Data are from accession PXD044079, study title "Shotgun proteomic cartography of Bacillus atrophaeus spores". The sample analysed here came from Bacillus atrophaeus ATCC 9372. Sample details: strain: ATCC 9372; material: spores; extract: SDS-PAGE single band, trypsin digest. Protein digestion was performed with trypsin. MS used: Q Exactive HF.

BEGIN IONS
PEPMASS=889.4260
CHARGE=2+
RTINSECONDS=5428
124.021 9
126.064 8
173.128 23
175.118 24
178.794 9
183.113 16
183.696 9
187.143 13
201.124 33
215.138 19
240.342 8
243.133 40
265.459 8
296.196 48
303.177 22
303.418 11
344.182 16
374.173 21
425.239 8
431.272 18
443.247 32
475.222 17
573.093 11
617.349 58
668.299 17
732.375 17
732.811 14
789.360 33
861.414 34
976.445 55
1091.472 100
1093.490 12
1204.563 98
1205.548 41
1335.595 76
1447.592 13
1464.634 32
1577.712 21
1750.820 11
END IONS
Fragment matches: 173.128 a2 | 175.118 y1 | 183.113 b2-H2O | 187.143 internal TL-CO | 201.124 b2 | 215.138 internal TL | 243.133 internal LE | 296.196 b3-H2O | 303.177 y2 | 344.182 internal TLE | 374.173 internal LEM | 425.239 b4-H2O | 431.272 y3 | 443.247 b4 | 475.222 internal TLEM | 617.349 y4 | 668.299 y10^2+ | 732.375 y5 | 732.811 y11^2+ | 789.360 y12^2+ | 861.414 y6 | 976.445 y7 | 1091.472 y8 | 1204.563 y9 | 1335.595 y10 | 1447.592 y11-NH3 | 1464.634 y11 | 1577.712 y12
Likeliest peptide: VTLEMLDDEDWKQR
Assignment confidence: 0.99
Elemental formula: C76H120N20O27S; Precursor mass error: +1.2 ppm; Explained intensity: 87%; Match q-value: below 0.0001; Protein's organism: Bacillus atrophaeus; Measured neutral mass: 1776.837 Da